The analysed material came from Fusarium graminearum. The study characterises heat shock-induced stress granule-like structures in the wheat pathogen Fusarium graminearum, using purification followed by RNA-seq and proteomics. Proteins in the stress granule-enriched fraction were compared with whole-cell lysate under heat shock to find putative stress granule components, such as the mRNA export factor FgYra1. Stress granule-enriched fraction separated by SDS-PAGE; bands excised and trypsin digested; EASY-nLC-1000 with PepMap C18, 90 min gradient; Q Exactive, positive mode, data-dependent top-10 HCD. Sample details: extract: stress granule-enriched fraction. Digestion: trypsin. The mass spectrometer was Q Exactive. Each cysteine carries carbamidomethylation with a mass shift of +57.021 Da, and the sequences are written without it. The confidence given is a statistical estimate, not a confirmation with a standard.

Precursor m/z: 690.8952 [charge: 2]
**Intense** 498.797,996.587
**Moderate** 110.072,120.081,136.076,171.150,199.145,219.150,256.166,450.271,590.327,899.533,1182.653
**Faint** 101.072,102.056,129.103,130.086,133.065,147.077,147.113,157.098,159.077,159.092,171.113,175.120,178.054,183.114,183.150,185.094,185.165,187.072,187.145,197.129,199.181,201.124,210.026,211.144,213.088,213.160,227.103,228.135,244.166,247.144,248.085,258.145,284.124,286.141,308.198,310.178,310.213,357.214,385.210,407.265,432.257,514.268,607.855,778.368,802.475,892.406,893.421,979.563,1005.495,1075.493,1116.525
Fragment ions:
175.120: y1 +R
432.257: y4 +ISG
590.327: y6 +SA
802.475: y8 +LV
899.533: y9 +P
450.271: y9(2+)
996.587: y10 +P
498.797: y10(2+)
1182.653: y12 +GE
199.145: b2 +VV
256.166: b3 +G
385.210: b4 +E
979.563: y10-NH3
171.150: a2
357.214: a4
129.103: int(VG-CO)
157.098: int(VG)
159.077: int(SA)
183.114: int(IS-H2O)
183.150: int(PL-CO)
185.165: int(LV-CO)
187.072: int(GE)
201.124: int(IS)
211.144: int(PL)
213.160: int(LV)
227.103: int(EP)
258.145: int(VSA)
284.124: int(GEP)
286.141: int(VGE)
308.198: int(PPL)
310.213: int(PLV)
407.265: int(PPLV)
102.056: imm E
Best candidate: VVGEPPLVSAISGR, almost certain, 99%
Molecular formula: C61H105N17O19
Theoretical neutral mass: 1379.7773 Da
Intensity explained: 75%
Taxon: Gibberella zeae
Precursor neutral mass: 1379.776 Da